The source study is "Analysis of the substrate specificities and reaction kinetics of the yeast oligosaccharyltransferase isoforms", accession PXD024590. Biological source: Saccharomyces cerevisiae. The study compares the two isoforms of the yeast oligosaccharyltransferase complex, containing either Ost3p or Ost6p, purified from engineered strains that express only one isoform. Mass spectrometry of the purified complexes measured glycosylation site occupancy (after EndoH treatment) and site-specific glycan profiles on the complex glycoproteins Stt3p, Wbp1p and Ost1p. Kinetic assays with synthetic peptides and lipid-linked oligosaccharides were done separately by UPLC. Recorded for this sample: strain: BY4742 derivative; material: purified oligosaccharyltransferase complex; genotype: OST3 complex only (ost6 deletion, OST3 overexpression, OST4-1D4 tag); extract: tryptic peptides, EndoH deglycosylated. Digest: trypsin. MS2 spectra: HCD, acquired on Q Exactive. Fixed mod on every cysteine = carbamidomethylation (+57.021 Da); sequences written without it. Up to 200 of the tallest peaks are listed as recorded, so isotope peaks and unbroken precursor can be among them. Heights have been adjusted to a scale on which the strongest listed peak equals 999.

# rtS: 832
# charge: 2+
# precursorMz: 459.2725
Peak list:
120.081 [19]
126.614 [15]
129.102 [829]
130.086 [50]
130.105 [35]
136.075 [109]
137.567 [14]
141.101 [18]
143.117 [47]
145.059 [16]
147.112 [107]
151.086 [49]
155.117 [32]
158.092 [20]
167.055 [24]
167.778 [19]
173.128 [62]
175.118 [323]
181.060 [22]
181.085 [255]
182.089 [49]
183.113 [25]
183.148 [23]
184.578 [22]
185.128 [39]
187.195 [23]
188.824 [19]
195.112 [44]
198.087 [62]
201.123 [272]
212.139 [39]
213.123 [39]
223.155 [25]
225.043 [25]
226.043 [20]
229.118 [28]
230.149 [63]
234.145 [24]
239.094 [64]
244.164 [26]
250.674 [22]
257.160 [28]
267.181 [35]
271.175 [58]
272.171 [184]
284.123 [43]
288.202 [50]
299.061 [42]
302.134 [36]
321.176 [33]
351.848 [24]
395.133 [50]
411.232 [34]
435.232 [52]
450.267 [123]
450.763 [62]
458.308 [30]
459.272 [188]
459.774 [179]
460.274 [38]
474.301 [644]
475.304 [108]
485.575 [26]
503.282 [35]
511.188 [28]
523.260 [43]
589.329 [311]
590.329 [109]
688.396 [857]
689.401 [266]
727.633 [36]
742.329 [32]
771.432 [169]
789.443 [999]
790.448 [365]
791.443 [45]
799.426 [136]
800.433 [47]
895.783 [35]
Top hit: KTVDSVIR - 0.99
Modified residues: none
Theoretical neutral mass: 916.5342 Da
Mass error: -4.1 ppm
Share of listed intensity explained: 63%
Bonds covered: 6 of 7
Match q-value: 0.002
From protein: ER membrane protein complex subunit 1 (EMC1, P25574)
Protein positions: 377-384
Order not fixed by the main ion series: S5-V6
Explained peaks: 175.118 [y1] | 288.202 [y2] | 474.301 [y4] | 589.329 [y5] | 688.396 [y6] | 789.443 [y7] | 230.149 [b2] | 158.092 [y1-NH3] | 271.175 [y2-NH3] | 771.432 [y7-H2O] | 212.139 [b2-H2O] | 213.123 [b2-NH3] | 450.267 [precursor-H2O 2+] | 450.763 [precursor-NH3 2+] | 459.272 [precursor 2+] | 173.128 [internal TV-CO] | 183.113 [internal TV-H2O] | 201.123 [internal TV] | 284.123 [internal VDS-H2O] | 302.134 [internal VDS] | 459.774 [precursor 2+ isotope] | 460.274 [precursor 2+ 2nd isotope] | 475.304 [y4 isotope] | 590.329 [y5 isotope] | 689.401 [y6 isotope] | 790.448 [y7 isotope]